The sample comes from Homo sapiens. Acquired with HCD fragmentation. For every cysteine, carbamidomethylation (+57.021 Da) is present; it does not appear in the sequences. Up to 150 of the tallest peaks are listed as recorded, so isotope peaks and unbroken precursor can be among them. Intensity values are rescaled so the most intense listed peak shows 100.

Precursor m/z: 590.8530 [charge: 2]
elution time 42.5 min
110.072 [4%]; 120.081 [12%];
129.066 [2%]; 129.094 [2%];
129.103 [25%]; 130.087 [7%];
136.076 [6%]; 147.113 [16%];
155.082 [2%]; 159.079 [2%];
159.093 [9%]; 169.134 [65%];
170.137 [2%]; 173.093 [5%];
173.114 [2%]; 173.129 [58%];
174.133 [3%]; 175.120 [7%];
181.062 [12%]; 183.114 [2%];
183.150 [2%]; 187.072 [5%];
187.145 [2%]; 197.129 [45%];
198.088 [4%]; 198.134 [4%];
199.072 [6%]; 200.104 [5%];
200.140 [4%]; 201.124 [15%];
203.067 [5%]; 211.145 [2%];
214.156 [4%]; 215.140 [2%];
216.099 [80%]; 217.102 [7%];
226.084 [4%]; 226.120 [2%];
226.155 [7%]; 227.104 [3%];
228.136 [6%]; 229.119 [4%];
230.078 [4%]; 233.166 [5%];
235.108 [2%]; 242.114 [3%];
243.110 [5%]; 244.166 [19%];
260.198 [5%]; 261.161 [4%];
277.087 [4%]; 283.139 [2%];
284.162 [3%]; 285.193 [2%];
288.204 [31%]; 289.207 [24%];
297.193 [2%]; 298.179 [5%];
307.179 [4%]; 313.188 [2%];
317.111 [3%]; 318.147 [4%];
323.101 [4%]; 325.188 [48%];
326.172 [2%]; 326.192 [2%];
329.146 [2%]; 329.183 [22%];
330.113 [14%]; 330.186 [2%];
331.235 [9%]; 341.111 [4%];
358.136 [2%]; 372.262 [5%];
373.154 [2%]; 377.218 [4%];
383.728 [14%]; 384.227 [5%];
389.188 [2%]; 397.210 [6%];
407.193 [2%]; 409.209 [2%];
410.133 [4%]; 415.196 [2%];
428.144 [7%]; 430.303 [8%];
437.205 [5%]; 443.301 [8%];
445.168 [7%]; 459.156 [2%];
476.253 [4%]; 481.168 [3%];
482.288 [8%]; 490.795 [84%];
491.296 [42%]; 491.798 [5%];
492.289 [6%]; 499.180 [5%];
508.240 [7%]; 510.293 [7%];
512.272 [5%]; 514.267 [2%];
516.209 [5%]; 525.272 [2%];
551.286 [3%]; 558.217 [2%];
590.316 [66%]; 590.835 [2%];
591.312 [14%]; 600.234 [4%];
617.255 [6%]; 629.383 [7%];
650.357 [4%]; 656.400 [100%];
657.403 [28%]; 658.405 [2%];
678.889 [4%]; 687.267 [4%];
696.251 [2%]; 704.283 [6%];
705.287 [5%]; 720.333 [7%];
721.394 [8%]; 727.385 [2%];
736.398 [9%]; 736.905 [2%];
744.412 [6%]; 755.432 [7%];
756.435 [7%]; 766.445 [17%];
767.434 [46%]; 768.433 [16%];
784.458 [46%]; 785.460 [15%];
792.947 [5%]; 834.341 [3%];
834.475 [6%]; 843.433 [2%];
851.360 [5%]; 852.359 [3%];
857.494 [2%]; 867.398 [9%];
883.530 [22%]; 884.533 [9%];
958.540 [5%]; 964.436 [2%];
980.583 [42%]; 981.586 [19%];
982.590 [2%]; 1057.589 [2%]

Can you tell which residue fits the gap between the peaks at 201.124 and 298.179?
Delta = 97.055; match: proline (P) (residue mass 97.053).

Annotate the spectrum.
147.113 y1; 260.198 y2; 331.235 y3; 430.303 y4; 656.400 y6; 784.458 y7; 883.530 y8; 980.583 y9; 490.795 y9^2; 201.124 b2; 298.179 b3; 129.103 y1-H2O; 130.087 y1-NH3; 766.445 y7-H2O; 767.434 y7-NH3; 383.728 y7-H2O^2; 183.114 b2-H2O; 173.129 a2; 169.134 int PV-CO; 183.150 int LP-CO; 197.129 int PV; 200.140 int VQ-CO; 211.145 int LP; 226.120 int QP; 227.104 int PE; 228.136 int VQ; 229.119 int EV; 325.188 int PVQ; 326.172 int PEV; 397.210 int PEVA; 510.293 int PEVAL; 551.286 int PVQPE; 650.357 int PVQPEV; 170.137 int PV-CO isotope; 174.133 a2 isotope; 198.134 int PV isotope; 326.192 int PVQ isotope; 384.227 y7-H2O^2 isotope; 491.296 y9^2 isotope; 491.798 y9^2 2nd isotope; 657.403 y6 isotope; 658.405 y6 2nd isotope; 768.433 y7-NH3 isotope; 785.460 y7 isotope; 884.533 y8 isotope; 981.586 y9 isotope; 982.590 y9 2nd isotope

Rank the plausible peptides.
1. SLPVQPEVALK: almost certain

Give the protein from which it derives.
Serine/arginine repetitive matrix protein 2 (SRRM2, Q9UQ35), residues 2567 to 2577.

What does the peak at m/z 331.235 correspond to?
m/z 331.235, ion y3, the last 3 residues (ALK), charge 1+.